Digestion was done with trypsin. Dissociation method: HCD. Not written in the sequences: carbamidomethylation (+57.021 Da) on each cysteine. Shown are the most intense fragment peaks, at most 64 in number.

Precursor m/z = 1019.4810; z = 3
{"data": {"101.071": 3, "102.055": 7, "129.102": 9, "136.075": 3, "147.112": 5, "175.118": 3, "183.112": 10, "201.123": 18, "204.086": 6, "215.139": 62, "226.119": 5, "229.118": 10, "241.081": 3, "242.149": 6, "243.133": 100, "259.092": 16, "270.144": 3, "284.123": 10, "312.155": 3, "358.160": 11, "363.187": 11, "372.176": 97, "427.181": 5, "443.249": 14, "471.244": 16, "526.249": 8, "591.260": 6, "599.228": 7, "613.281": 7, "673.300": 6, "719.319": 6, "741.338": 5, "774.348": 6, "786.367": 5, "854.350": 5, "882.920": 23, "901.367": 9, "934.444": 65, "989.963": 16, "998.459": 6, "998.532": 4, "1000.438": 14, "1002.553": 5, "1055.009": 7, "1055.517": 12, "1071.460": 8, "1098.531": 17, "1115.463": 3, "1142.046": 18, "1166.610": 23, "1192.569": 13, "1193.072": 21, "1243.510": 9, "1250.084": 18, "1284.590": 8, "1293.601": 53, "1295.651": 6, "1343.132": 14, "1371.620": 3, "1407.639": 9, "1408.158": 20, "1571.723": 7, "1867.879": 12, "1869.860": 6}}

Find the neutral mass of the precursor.
The m/z less the proton mass (1.00728), all multiplied by 3, is 3055.421 Da.

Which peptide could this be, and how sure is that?
1. IEEVSDTSSLQPQASLKQDVCQSYSEK (0.99)

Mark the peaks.
* 147.112 = y1
* 363.187 = y3
* 526.249 = y4
* 613.281 = y5
* 741.338 = y6
* 901.367 = y7
* 1000.438 = y8
* 1115.463 = y9
* 1243.510 = y10
* 1371.620 = y11
* 1571.723 = y13
* 786.367 = y13^2
* 1867.879 = y16
* 934.444 = y16^2
* 1055.009 = y18^2
* 1098.531 = y19^2
* 1142.046 = y20^2
* 1192.569 = y21^2
* 1250.084 = y22^2
* 1293.601 = y23^2
* 1343.132 = y24^2
* 243.133 = b2
* 372.176 = b3
* 471.244 = b4
* 673.300 = b6
* 774.348 = b7
* 129.102 = y1-H2O
* 989.963 = y17-NH3^2
* 1284.590 = y23-H2O^2
* 215.139 = a2
* 443.249 = a4
* 183.112 = int. SL-H2O
* 201.123 = int. SL
* 226.119 = int. QP
* 229.118 = int. EV
* 241.081 = int. EE-H2O
* 242.149 = int. LQ
* 259.092 = int. EE
* 358.160 = int. EEV
* 101.071 = imm(Q)
* 102.055 = imm(E)
* 136.075 = imm(Y)
* 1055.517 = y18^2 M+1
* 1193.072 = y21^2 M+1

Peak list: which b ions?
b2, b3, b4, b6 and b7.

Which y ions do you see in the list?
y1, y3, y4, y5, y6, y7, y8, y9, y10, y11, y13, y16, y18, y19, y20, y21, y22, y23 and y24.